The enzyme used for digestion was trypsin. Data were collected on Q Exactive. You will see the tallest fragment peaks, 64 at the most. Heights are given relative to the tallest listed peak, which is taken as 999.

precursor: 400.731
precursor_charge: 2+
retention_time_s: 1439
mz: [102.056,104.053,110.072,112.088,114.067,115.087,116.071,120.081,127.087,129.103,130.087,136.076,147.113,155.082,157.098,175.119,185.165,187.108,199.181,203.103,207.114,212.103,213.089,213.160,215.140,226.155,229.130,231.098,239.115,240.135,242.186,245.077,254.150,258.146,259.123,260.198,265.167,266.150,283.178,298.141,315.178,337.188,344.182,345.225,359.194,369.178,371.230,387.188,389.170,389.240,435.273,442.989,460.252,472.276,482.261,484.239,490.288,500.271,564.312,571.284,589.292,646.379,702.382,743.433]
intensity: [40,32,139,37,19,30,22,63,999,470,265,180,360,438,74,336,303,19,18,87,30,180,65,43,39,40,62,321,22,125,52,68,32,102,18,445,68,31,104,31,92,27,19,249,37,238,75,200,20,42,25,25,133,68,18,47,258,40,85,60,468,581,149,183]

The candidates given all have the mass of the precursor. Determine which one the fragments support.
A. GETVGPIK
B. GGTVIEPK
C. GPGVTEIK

C fits best.

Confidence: confident, 99%
Peak identities: 147.113 = y1 +K, 260.198 = y2 +I, 389.240 = y3 +E, 490.288 = y4 +T, 646.379 = y6 +GV, 743.433 = y7 +P, 155.082 = b2 +GP, 212.103 = b3 +G, 129.103 = y1-H2O, 130.087 = y1-NH3, 242.186 = y2-H2O, 371.230 = y3-H2O, 472.276 = y4-H2O, 315.178 = y6-NH3^2, 127.087 = a2, 157.098 = internal GV, 203.103 = internal TE-CO, 213.089 = internal TE-H2O, 231.098 = internal TE, 240.135 = internal GVT-H2O, 254.150 = internal PGV, 258.146 = internal GVT, 344.182 = internal TEI, 387.188 = internal GVTE, 484.239 = internal PGVTE, 102.056 = imm(E)